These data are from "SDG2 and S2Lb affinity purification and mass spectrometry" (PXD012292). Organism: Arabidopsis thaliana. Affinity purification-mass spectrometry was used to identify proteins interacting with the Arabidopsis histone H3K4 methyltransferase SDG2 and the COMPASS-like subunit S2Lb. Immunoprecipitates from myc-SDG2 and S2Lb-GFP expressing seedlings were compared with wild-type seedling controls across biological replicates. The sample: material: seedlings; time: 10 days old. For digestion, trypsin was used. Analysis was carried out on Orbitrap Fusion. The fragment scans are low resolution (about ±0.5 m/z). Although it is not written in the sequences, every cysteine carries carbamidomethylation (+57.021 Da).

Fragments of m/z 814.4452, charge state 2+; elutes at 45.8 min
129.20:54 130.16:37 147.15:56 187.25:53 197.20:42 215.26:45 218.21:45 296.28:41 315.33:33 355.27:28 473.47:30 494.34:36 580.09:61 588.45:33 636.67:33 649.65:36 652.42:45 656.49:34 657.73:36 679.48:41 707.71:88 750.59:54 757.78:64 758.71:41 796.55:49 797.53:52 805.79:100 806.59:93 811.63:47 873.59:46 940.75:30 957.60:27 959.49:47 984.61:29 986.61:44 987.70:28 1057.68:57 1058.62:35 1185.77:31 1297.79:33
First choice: ITVEQALNHQYLAK [0.99]
Modifications: none | Calculated monoisotopic mass: 1626.8730 Da | Error: +1.8 ppm | Explained intensity: 46% | Backbone bonds with an ion: 9 of 13 | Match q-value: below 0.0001 | Order not shown by the fragments: I1-T2, V3-E4, N8-Q10
Ions assigned: 129.20 y1-H2O, 147.15 y1, 187.25 a2, 197.20 b2-H2O, 215.26 b2, 218.21 y2, 296.28 b3-H2O, 494.34 y4, 707.71 y12 2+, 805.79 p-H2O 2+, 873.59 y7, 986.61 y8, 987.70 y8 isotope, 1057.68 y9, 1058.62 y9 isotope, 1185.77 y10, 1297.79 b11